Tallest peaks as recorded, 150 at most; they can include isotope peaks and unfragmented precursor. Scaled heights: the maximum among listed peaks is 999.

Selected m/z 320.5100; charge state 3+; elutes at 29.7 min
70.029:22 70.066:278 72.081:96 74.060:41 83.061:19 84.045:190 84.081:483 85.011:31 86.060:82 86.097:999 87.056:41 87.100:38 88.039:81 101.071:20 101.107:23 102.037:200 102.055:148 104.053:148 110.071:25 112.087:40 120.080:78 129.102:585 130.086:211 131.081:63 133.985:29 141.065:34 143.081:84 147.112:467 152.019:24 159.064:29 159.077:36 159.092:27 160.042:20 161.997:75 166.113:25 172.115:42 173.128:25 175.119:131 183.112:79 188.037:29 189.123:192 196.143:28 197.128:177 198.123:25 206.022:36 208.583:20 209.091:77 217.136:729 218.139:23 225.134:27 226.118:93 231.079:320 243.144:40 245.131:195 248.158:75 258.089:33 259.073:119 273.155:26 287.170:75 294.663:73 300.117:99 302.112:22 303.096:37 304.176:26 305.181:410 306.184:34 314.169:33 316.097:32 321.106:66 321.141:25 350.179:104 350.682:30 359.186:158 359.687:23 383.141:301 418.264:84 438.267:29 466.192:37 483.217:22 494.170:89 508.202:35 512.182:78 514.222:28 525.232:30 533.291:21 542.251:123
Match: NKPSDLGTK
Certainty: 99%
Also possible: none found
Modifications: none
Chemical formula: C40H70N12O15
Intensity explained: 48%
Cleavages seen: 6 of 8
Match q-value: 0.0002
Order not shown by the fragments: N1-K2, P3-S4
Explained peaks: 70.066 = Imm-P; 74.060 = y1++; 84.081 = Imm-K-NH3; 86.097 = Imm-L/I; 87.056 = a1; 87.100 = Imm-L/I iso1; 88.039 = Imm-D; 101.107 = Imm-K; 129.102 = y1-H2O; 130.086 = y1-NH3; 147.112 = y1; 225.134 = b2-H2O; 226.118 = b2-NH3; 243.144 = b2; 248.158 = y2; 287.170 = y3-H2O; 300.117 = int PSD; 305.181 = y3; 306.184 = y3 iso1; 359.186 = y7++; 359.687 = y7++ iso1; 418.264 = y4; 525.232 = b5-NH3; 533.291 = y5; 542.251 = b5

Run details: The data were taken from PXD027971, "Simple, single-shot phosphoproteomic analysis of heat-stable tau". Species in the dataset: Macaca mulatta and Rattus norvegicus. Sample conditions: material: dorsolateral prefrontal cortex; time: 15.5 years of age; age group: young; extract: heat-stable fraction, total lysate (unenriched). Proteolytic enzyme: trypsin. The mass spectrometer was Q Exactive.